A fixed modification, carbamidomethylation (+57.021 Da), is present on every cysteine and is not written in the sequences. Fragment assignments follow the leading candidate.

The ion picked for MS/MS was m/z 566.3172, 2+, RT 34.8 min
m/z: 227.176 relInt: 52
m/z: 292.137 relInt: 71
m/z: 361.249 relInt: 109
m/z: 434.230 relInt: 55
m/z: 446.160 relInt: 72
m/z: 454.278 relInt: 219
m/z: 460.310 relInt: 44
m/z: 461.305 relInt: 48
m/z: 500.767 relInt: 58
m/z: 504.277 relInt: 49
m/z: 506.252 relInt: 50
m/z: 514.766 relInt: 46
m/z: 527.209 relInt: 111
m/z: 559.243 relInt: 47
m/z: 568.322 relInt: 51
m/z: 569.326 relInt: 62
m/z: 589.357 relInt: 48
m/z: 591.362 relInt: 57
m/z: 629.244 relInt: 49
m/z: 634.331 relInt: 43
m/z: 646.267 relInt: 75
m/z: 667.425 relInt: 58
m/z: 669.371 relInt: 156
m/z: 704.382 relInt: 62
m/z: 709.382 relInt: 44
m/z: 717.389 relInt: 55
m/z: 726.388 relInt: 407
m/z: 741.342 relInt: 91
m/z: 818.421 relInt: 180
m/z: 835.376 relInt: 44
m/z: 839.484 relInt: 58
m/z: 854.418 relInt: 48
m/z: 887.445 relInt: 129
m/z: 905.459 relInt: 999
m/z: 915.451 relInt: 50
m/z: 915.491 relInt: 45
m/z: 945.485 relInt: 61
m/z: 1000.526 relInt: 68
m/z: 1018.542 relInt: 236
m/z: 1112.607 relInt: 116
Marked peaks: y3+ +TIK = 361.249, y4+ +V = 460.310, y5+ +E = 589.357, y6+ +D = 704.382, y7+ +N = 818.421, y8+ +S = 905.459, y9+ +L = 1018.542, b2+ +LL = 227.176, y8-H2O+ = 887.445, y9-H2O+ = 1000.526, y9-H2O++ = 500.767, b8-H2O+ = 854.418
Proposed peptide: LLSNDEVTIK, probability 0.99
Molecular formula: C49H86N12O18
Calculated monoisotopic mass: 1130.6183 Da
Explained intensity: 47%
Source protein: Protein TFG (TFG, Q92734)
Residues: 48-57
Protein's organism: Homo sapiens
Observed mass: 1130.620 Da
Order taken from the database: T8-K10

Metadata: organism=Homo sapiens. Conditions of this sample: strain: FreeStyle 293-F; material: cells; treatment: glucagon (1-29); dose: 1 µM; time: 10 min. Enzyme used for proteolysis: trypsin.